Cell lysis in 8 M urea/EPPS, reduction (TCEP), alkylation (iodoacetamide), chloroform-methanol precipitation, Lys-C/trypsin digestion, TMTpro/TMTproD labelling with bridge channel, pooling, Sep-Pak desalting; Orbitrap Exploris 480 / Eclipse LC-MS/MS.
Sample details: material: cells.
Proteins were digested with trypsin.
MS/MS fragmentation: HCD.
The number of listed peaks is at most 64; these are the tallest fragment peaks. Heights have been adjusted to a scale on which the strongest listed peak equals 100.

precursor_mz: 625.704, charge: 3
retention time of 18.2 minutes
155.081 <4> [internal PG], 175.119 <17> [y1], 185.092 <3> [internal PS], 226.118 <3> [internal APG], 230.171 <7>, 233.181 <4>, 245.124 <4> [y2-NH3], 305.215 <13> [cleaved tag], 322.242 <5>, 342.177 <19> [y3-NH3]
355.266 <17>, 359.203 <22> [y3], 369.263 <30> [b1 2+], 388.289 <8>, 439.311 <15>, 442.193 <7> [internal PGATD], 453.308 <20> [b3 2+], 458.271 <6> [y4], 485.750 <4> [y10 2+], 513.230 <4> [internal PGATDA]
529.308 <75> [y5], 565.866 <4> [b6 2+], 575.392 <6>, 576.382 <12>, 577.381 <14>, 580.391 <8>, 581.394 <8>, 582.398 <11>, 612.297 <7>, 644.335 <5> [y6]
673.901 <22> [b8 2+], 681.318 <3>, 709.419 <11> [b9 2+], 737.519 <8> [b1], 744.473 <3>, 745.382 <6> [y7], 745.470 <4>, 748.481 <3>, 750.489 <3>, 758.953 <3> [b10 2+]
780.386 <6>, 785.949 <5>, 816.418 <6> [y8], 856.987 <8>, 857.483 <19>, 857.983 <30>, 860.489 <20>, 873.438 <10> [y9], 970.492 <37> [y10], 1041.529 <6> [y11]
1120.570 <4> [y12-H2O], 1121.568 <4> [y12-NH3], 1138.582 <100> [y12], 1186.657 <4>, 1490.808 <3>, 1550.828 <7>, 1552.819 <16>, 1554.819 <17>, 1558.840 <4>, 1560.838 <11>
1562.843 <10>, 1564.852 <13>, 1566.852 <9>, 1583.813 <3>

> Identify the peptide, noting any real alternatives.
{"[TMTpro]-K[TMTpro]PAPGATDAVPSR": "99%"}